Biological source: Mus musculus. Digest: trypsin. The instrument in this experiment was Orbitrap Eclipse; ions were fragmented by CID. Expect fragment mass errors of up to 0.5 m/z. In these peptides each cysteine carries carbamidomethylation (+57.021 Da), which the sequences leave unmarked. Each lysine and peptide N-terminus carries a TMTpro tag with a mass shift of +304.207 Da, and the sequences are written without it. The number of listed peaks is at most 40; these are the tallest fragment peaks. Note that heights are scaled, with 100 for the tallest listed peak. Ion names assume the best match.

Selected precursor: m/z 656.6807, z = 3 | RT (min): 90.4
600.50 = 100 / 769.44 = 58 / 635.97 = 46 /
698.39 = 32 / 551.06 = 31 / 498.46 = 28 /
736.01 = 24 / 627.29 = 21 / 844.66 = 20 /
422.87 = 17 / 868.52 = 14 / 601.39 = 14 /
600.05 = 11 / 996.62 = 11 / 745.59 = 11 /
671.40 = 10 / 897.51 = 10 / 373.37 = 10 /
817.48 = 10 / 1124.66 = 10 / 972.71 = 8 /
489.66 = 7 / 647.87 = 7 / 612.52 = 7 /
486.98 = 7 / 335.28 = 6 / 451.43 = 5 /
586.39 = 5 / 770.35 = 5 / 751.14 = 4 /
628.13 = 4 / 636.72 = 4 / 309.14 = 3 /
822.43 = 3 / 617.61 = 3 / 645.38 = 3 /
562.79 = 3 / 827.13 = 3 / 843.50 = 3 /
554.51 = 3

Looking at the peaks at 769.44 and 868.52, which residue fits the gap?
Delta = 99.08; match: valine (V) (residue mass 99.07).

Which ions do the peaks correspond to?
335.28 -> y2 | 498.46 -> y3 | 627.29 -> y4 | 698.39 -> y5 | 769.44 -> y6 | 868.52 -> y7 | 996.62 -> y8 | 1124.66 -> y9 | 562.79 -> y9++ | 612.52 -> y10++ | 617.61 -> b3 | 745.59 -> b4 | 373.37 -> b4++ | 844.66 -> b5 | 422.87 -> b5++ | 972.71 -> b6 | 551.06 -> b7++ | 600.50 -> b8++ | 635.97 -> b9++ | 671.40 -> b10++ | 736.01 -> b11++ | 817.48 -> b12++ | 897.51 -> b13++ | 628.13 -> y4 13C | 770.35 -> y6 13C

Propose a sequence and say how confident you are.
#1 LAQQVQQVAAEYCR - 99%

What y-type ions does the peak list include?
y2, y3, y4, y5, y6, y7, y8, y9 and y10.